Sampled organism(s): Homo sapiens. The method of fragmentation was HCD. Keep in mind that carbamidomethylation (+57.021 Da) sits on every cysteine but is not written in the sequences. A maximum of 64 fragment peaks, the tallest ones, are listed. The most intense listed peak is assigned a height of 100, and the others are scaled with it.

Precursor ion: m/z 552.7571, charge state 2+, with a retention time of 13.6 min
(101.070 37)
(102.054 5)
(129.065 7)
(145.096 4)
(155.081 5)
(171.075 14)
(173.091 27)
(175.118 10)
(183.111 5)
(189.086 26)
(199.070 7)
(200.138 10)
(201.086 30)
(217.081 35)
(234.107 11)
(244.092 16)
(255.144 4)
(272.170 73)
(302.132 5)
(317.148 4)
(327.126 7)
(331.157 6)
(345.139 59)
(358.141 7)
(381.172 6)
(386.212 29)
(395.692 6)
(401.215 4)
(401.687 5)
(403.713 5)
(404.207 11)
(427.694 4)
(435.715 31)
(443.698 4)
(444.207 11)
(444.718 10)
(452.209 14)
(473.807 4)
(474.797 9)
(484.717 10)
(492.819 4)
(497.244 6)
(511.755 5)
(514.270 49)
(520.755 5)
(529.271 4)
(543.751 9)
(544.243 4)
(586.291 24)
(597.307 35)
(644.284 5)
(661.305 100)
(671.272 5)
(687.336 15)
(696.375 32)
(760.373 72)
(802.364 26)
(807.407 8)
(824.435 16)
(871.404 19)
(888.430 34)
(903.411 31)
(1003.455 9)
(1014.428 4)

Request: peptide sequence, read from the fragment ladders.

Precursor (2+) at m/z 552.7571: neutral mass 1103.500 Da.

y ladder as read from the C-terminus, with water plus a proton (19.018) as the base:
y1 175.118: +156.100 = R
y2 272.170: +97.052 = P
y3 386.212: +114.042 = N
y4 514.270: +128.058 = Q
y5 661.305: +147.035 = M(+15.99)
y6 760.373: +99.068 = V
y7 888.430: +128.057 = Q
y8 1003.455: +115.025 = D
Delta (MH+ - last y): 101.05 = T

From the N-terminus, the b series, with one proton (1.007) as its origin:
b2 217.081: +216.074 = a gap that could be D + T, or E + S
b3 345.139: +128.058 = Q
b4 444.207: +99.068 = V

The spectrum is assigned to TDQVM(ox)QNPR, calculated mass 1103.503 Da.

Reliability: high
Annotated peaks: {"175.118": "y1", "272.170": "y2", "386.212": "y3", "514.270": "y4", "661.305": "y5", "331.157": "y5 2+", "760.373": "y6", "888.430": "y7", "444.718": "y7 2+", "1003.455": "y8", "217.081": "b2", "345.139": "b3", "444.207": "b4", "255.144": "y2-NH3", "497.244": "y4-NH3", "597.307": "y5-CH4SO", "644.284": "y5-NH3", "696.375": "y6-CH4SO", "824.435": "y7-CH4SO", "871.404": "y7-NH3", "199.070": "b2-H2O", "327.126": "b3-H2O", "189.086": "a2", "317.148": "a3", "520.755": "prec-CH4SO 2+", "543.751": "prec-H2O 2+", "544.243": "prec-NH3 2+", "244.092": "internal DQ", "101.070": "immonium Q"}
Likely co-fragmented peptide: AETNTGQEPR [z=2] - b2 201.086, b3 302.132, y3 401.215, y4 529.271, y5 586.291, y6 687.336